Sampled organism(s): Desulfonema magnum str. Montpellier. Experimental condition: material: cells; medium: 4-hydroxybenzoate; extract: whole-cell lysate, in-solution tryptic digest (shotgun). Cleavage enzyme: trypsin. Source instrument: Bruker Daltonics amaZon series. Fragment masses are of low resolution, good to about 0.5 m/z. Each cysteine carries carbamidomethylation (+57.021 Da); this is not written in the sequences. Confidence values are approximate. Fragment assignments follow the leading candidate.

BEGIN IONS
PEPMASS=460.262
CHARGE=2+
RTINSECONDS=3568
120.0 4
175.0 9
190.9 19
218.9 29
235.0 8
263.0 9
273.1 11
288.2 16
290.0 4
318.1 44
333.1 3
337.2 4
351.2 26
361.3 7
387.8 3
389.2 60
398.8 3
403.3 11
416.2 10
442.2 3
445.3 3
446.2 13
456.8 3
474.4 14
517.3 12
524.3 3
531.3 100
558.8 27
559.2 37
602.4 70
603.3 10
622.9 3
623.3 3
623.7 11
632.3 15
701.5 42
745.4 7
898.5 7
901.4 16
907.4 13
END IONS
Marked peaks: 175.0 is y_1 +R, 288.2 is y_2 +I, 403.3 is y_3 +D, 474.4 is y_4 +A, 531.3 is y_5 +G, 602.4 is y_6 +A, 701.5 is y_7 +V, 351.2 is y_7 2+, 218.9 is b_2 +AF, 318.1 is b_3 +V, 389.2 is b_4 +A, 446.2 is b_5 +G, 517.3 is b_6 +A, 632.3 is b_7 +D, 745.4 is b_8 +I, 190.9 is a_2, 290.0 is a_3, 361.3 is a_4, 120.0 is imm F, 603.3 is y_6 iso1
Putative peptide: AFVAGADIR (confidence 0.99)
Mods: none
Monoisotopic mass: 918.4923 Da
Neutral mass: 918.509 Da